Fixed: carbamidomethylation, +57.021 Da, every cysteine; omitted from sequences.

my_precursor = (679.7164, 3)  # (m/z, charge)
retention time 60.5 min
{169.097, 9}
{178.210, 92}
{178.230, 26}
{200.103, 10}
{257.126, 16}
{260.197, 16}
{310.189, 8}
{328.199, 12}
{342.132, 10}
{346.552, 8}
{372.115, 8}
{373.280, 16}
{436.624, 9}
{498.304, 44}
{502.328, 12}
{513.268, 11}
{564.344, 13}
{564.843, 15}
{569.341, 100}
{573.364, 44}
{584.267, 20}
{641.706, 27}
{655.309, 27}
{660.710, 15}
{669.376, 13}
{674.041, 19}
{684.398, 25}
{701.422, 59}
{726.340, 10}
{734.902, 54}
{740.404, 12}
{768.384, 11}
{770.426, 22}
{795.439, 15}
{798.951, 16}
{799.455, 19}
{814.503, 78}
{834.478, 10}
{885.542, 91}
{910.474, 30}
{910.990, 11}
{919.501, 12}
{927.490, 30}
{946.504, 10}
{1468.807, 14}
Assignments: y2 (260.197) | y3 (373.280) | y4 (502.328) | y5 (573.364) | y6 (701.422) | y7 (814.503) | y8 (885.542) | y9^2+ (564.344) | y12 (1468.807) | y12^2+ (734.902) | y13^2+ (770.426) | y16^2+ (919.501) | b3 (328.199) | b5 (498.304) | b6 (569.341) | b8 (795.439) | b9 (910.474) | y6-NH3 (684.398) | y16-NH3^2+ (910.990) | y17-NH3^2+ (946.504) | b3-H2O (310.189) | p-NH3^3+ (674.041) | internal AP (169.097) | internal AQ (200.103) | internal AQG (257.126) | internal PED (342.132) | internal PEDK(+114.04) (584.267) | internal PEDK(+114.04)A (655.309) | y9^2+ M+1 (564.843)
Peptide matches:
- KAQGIAPEDK(+114.04)AIQAELLK (prob. 99%)
Mods: a diglycine remnant of ubiquitin on K10
Molecular formula: C89H153N25O29
Theoretical neutral mass: 2036.1266 Da
Bond coverage: 13 of 17
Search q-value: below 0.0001
From protein: Peptidyl-prolyl cis-trans isomerase D (PPID, Q08752)
Organism: Homo sapiens
Neutral mass: 2036.127 Da
Order not fixed by the main ion series: K1-A2, G4-I5, P7-E8, L17-K18

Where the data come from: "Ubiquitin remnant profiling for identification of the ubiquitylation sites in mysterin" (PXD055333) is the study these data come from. The specimen is from Homo sapiens. Digestion was done with trypsin. Data were collected with HCD fragmentation on Orbitrap Fusion Lumos.